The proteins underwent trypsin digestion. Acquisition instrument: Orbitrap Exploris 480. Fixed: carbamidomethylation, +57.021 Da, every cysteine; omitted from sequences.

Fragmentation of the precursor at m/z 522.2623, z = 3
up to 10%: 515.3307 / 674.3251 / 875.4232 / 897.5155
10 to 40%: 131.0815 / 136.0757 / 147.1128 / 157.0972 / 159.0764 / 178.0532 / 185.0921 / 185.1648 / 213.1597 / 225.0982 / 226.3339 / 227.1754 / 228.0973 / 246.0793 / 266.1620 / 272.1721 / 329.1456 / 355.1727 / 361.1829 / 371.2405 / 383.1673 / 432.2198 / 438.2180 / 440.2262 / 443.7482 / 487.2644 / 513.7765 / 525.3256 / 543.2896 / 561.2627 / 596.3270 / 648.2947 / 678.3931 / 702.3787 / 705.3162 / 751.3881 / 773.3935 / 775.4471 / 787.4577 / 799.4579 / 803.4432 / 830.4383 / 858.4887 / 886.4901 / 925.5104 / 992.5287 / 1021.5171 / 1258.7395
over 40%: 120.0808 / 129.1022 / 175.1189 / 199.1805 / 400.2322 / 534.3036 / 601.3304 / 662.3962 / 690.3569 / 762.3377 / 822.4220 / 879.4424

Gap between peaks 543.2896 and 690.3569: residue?
The gap is 147.0673, which matches phenylalanine (F), residue mass 147.0684.

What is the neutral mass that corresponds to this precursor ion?
By the relation M = (m/z − 1.00728) × 3, M is 1563.765 Da.

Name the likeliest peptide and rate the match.
RLEGSFLGGSEAGER
Assignment confidence: confident

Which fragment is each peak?
| m/z | ion |
|---|---|
| 690.36 | b_6 |
| 762.34 | y_8 |
| 175.12 | y_1 |
| 120.08 | immonium F |
| 432.22 | y_4 |
| 543.29 | b_5 |
| 705.32 | y_7 |
| 371.24 | a_3 |
| 361.18 | y_3 |
| 561.26 | y_5 |
| 648.29 | y_6 |
| 803.44 | b_7 |
| 775.45 | a_7 |
| 438.22 | y_9++ |
| 875.42 | y_9 |

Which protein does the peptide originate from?
Neurosecretory protein VGF (Vgf, P20156), residues 284 to 298.

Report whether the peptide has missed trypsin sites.
Missed after R1; count 1.

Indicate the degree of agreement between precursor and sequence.
The theoretical m/z is 522.2620, which gives an error of +0.6 ppm.